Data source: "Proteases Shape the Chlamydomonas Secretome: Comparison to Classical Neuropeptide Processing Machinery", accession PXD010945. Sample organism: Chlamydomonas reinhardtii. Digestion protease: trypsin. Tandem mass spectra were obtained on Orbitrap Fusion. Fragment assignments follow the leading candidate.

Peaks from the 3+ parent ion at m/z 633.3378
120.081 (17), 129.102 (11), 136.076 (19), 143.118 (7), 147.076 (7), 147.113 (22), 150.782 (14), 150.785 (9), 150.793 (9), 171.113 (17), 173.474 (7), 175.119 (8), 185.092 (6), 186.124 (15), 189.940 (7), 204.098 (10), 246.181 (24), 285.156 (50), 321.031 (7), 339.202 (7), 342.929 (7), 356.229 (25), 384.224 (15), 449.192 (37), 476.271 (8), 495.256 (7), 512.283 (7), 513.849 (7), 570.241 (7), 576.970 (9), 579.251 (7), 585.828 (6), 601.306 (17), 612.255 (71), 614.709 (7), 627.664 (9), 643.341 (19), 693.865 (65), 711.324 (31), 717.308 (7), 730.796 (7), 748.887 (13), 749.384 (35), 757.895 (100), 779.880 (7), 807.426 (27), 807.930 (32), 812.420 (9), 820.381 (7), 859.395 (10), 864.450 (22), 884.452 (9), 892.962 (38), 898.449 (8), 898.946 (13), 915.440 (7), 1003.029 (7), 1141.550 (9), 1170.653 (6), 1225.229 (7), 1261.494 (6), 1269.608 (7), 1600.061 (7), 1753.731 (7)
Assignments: [(147.113, "y1+ +K"), (246.181, "y2+ +V"), (476.271, "y4+ +TE"), (1170.653, "y10+"), (585.828, "y10++"), (643.341, "y11++ +D"), (693.865, "y12++ +T"), (757.895, "y13++ +Q"), (807.426, "y14++ +V"), (864.450, "y15++ +N"), (892.962, "y16++ +G"), (171.113, "b2+ +LG"), (285.156, "b3+ +N"), (384.224, "b4+ +V"), (512.283, "b5+ +Q"), (129.102, "y1-H2O+"), (748.887, "y13-H2O++"), (749.384, "y13-NH3++"), (884.452, "y16-NH3++"), (495.256, "b5-NH3+"), (711.324, "b7-NH3+"), (143.118, "a2+"), (356.229, "a4+"), (627.664, "precursor-NH3+++"), (807.930, "y14++ M+1")]
Likeliest peptide: LGNVQTDNLDRPVTEVK (prob. 99%)
Modifications: none
Precursor error: +0.6 ppm
Matched intensity: 58%
Species: Chlamydomonas reinhardtii
Precursor neutral mass: 1896.992 Da